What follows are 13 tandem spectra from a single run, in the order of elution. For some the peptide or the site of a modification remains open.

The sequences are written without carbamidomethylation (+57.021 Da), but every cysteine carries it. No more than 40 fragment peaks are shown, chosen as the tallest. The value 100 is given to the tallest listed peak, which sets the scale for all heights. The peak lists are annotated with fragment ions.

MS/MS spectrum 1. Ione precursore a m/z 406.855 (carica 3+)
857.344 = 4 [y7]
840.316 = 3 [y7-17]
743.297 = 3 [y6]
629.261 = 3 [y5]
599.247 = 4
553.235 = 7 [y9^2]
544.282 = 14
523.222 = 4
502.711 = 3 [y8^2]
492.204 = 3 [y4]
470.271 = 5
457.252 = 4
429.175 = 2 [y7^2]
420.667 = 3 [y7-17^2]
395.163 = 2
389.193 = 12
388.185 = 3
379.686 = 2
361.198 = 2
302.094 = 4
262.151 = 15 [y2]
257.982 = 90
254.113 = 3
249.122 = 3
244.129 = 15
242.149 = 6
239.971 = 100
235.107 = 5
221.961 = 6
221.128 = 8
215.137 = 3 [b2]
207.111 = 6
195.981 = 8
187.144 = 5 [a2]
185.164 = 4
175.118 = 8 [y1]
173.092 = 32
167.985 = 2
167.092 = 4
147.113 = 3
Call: ITFNNHDDSR (probable, 90%)
Share of listed intensity explained: 15% | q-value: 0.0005 | Order taken from the database: none

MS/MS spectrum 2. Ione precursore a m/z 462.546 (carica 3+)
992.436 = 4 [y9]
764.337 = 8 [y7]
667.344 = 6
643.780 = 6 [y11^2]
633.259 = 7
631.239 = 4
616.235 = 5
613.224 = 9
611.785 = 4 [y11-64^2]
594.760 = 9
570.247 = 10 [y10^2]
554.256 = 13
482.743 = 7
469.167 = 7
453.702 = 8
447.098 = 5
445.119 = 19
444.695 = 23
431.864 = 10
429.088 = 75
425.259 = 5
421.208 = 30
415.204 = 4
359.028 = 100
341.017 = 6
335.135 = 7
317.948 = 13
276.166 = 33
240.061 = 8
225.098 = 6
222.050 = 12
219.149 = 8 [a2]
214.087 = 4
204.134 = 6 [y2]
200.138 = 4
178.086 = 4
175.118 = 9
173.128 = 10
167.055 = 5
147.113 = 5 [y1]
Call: VFM[Oxidation]EVDSDKDGK (probable, 90%)
Share of listed intensity explained: 10% | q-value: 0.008 | Order taken from the database: E4-V5, D6-D10

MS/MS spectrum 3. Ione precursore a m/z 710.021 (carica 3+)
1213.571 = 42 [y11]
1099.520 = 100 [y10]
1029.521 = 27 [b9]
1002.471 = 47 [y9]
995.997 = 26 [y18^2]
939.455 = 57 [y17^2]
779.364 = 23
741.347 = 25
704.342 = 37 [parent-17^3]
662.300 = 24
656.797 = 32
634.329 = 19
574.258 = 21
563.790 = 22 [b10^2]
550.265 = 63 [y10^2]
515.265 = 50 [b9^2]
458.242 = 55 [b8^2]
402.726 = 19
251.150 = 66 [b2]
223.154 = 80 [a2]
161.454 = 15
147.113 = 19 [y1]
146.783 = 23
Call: HILATNHQNPPQADDTEVK (probable, 90%)
Share of listed intensity explained: 77% | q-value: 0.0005 | Order taken from the database: L3-Q8, P11-V18

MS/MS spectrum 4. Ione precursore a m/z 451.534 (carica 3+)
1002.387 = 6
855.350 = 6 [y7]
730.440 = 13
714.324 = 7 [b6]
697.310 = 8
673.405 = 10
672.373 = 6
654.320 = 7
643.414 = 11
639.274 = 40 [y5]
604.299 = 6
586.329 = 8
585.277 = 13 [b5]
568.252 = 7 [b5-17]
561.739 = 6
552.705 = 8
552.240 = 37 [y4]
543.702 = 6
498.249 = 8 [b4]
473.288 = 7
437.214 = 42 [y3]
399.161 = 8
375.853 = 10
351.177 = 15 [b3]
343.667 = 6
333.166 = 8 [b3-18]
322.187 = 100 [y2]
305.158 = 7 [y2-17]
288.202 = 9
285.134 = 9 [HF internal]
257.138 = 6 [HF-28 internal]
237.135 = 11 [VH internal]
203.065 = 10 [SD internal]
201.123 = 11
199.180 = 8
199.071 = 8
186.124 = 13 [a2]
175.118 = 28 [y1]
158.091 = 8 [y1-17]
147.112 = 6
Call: NVHFSESDDFR (confident, 99%)
Share of listed intensity explained: 69% | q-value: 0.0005 | Order taken from the database: N1-H3

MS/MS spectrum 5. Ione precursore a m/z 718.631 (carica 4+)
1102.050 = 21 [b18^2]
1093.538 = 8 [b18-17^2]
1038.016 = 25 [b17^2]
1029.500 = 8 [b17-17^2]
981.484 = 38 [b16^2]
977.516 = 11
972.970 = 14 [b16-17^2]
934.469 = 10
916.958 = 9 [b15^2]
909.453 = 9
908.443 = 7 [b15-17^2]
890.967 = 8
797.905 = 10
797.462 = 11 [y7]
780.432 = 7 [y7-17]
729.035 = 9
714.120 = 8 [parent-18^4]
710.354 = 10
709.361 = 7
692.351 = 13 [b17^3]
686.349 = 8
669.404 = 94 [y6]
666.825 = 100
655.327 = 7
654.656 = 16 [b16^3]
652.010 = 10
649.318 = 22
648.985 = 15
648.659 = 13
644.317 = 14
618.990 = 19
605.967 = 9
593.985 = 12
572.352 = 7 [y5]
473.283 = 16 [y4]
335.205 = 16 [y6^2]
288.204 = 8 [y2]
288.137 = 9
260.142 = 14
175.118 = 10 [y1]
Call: QNHTYRPNRPLTPQEELQPVGQIR (probable, 90%)
Share of listed intensity explained: 51% | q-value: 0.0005 | Order taken from the database: Q1-E15, G21-Q22

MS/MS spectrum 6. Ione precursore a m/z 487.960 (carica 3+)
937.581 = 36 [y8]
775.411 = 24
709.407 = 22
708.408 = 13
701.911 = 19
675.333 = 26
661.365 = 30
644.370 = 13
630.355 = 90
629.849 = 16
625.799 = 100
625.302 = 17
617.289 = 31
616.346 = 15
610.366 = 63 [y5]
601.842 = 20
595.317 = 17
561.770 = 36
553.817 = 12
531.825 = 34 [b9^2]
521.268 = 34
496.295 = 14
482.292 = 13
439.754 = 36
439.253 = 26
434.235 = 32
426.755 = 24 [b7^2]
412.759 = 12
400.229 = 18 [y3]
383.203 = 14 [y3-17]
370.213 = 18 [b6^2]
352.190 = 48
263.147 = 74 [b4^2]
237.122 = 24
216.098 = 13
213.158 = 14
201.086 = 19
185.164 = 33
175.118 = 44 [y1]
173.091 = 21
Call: RRPDLTLPLPQR (confident, 99%)
Share of listed intensity explained: 28% | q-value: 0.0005 | Order taken from the database: R1-D4, L5-T6, P8-L9, P10-Q11

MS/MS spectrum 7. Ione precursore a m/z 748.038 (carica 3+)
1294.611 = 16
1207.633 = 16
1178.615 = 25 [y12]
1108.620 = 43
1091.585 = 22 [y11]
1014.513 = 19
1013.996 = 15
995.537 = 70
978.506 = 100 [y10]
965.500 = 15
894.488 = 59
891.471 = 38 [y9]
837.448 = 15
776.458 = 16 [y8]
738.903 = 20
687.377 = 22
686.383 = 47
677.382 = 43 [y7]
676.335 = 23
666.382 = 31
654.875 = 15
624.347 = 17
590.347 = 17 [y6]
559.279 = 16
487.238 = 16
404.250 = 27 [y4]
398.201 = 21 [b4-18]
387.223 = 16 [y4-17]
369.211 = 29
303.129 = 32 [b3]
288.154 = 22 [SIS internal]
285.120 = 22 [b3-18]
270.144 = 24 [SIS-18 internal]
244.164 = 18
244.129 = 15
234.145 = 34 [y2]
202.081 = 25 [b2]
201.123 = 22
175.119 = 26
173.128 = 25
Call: SNTIAASSSSSASISDVSSVAVSK (probable, 90%)
Share of listed intensity explained: 44% | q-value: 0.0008 | Order taken from the database: S1-N2, I4-A12, S19-V20, A21-V22, S23-K24

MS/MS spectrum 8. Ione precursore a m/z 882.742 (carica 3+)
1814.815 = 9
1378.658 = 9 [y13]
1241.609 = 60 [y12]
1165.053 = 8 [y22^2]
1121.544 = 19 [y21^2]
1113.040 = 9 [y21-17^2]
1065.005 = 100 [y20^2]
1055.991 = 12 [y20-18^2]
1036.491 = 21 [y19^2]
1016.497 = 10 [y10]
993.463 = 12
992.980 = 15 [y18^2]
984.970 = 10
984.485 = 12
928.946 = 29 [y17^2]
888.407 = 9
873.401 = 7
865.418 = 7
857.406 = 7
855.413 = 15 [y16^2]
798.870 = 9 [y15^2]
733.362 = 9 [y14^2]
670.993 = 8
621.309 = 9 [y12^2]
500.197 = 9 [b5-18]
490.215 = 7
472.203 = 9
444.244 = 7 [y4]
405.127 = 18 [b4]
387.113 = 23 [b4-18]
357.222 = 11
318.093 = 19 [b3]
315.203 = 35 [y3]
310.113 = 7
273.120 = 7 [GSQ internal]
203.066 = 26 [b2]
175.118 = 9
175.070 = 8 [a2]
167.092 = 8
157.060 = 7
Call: SDDSLGSQFLMSHPQASTGQQEPAK (confident, 99%)
Share of listed intensity explained: 78% | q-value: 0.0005 | Order taken from the database: S1-D2, P14-Q15, A16-Q21, P23-K25

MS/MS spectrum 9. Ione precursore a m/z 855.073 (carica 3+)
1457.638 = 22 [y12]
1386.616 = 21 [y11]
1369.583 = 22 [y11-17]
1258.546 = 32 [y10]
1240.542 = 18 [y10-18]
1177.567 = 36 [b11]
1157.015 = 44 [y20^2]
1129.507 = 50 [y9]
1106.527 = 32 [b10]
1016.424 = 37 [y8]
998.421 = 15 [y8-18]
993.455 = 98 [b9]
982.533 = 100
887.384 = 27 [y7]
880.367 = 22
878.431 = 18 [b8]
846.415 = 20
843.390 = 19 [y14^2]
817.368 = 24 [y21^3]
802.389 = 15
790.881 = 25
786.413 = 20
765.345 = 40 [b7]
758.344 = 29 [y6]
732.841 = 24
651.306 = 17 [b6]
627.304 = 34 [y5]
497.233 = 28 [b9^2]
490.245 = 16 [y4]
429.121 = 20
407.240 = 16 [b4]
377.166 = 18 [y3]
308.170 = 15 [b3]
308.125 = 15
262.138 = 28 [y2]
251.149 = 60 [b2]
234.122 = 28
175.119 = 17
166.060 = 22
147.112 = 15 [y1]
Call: IHGVDENIDLAQELEEMHLDDK (confident, 99%)
Share of listed intensity explained: 72% | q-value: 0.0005 | Order taken from the database: D5-E6

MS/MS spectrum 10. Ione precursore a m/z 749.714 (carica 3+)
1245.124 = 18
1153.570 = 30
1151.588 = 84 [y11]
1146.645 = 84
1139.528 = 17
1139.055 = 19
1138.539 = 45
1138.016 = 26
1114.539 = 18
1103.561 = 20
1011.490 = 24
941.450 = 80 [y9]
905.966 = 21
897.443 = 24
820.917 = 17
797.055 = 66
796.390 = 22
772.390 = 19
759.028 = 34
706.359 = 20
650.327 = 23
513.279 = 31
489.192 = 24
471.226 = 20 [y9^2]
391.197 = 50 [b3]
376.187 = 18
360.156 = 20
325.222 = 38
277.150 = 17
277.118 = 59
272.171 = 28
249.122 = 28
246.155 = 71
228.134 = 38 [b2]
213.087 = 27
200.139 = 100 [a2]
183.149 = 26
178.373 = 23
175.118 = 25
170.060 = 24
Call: NIYLNSPFFPLPDMSHVAGK (possible, 60%); else none of these (possible, 40%)

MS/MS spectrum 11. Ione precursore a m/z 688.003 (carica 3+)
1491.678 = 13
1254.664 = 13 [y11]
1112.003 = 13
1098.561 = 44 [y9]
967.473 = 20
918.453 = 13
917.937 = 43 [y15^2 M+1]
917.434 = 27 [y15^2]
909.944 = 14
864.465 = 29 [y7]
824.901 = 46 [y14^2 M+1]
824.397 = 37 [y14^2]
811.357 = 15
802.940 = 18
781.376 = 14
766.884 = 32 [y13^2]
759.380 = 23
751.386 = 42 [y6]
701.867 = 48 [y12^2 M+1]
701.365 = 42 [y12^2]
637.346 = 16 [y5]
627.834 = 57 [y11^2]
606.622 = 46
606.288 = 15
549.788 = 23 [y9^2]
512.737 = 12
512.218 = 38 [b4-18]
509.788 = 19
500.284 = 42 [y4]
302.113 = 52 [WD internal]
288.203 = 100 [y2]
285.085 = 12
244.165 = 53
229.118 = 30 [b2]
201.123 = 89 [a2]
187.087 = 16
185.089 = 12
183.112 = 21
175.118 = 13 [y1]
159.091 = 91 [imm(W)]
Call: EVWDMFGVSFINHPDLR (confident, 99%)
Share of listed intensity explained: 73% | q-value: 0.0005 | Order taken from the database: E1-V2, G7-V8, S9-F10, P14-D15

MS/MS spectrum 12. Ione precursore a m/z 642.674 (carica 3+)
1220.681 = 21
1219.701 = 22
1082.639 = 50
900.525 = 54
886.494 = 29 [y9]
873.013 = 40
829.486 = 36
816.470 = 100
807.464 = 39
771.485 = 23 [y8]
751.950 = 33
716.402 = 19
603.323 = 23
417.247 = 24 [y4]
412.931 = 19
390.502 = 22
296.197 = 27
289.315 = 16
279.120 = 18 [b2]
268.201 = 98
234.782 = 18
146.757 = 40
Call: MFLFSVSDLDGALLGVNK (possible, 60%); else none of these (possible, 40%)

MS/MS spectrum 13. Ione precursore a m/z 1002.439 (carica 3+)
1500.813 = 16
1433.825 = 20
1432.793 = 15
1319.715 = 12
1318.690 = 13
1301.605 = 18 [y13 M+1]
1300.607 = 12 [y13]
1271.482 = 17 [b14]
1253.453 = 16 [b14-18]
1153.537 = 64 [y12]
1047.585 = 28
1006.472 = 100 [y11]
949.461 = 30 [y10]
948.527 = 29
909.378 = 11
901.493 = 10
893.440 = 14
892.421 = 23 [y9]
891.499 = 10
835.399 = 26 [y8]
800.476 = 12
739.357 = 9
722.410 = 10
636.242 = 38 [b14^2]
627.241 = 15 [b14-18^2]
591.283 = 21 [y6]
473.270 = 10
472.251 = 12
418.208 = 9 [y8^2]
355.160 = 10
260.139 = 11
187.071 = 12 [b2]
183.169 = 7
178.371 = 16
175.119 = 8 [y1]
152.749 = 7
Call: EGMGGGGGGHDPFDIFSSFFGGGPFGGNTSR (probable, 90%)
Share of listed intensity explained: 59% | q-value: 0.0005 | Order taken from the database: E1-G2, M3-D14, I15-S18, P24-F25, G26-S30

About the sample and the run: Organism of origin: Arabidopsis thaliana. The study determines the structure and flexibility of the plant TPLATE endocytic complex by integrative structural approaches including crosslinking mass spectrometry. The sample was digested using trypsin.